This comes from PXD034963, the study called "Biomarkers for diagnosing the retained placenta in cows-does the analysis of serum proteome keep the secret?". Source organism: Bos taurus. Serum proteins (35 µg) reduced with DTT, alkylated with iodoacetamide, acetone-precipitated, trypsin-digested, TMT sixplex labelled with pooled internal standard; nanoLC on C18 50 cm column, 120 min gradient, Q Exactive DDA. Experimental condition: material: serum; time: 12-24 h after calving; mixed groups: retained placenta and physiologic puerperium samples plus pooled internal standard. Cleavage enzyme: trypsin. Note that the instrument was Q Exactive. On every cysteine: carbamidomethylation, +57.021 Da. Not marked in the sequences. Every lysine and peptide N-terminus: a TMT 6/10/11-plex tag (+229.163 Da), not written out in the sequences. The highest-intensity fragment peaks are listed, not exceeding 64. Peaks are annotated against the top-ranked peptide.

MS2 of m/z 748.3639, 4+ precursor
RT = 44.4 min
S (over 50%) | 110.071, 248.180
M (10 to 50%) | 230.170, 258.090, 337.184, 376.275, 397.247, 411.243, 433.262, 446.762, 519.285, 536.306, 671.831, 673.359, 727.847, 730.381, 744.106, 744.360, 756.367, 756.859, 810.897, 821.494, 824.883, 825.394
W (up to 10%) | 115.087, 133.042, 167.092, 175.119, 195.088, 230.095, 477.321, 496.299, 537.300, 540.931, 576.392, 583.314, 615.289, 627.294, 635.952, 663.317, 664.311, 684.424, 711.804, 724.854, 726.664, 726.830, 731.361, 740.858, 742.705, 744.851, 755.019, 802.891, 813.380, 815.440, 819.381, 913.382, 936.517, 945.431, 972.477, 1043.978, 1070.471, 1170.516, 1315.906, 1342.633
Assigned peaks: y1+ = 376.275, y2+ = 536.306, y3+ = 673.359, y3++ = 337.184, y4+ = 730.381, y6+ = 972.477, y9+ = 1342.633, y9++ = 671.831, b3++ = 433.262, b5++ = 519.285, b6++ = 583.314, b8++ = 727.847, b9++ = 756.367, b10++ = 824.883, b12+++ = 635.952, y9-NH3++ = 663.317, precursor-NH3++++ = 744.106, internal GH-CO = 167.092, internal GH = 195.088, internal PC-CO = 230.095, internal PC = 258.090, H immonium = 110.071, C(cam) immonium = 133.042, intact tag = 230.170, precursor-NH3++++ iso1 = 744.360
Best candidate: YKDGDQCEGHPCLNQGHCK, probability 99%
Mods: only the fixed ones; Monoisotopic mass: 2989.4202 Da; Matched intensity: 56%; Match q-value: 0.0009; Order not fixed by the main ion series: Y1-D3, G4-D5, C7-E8, P11-C12, N14-Q15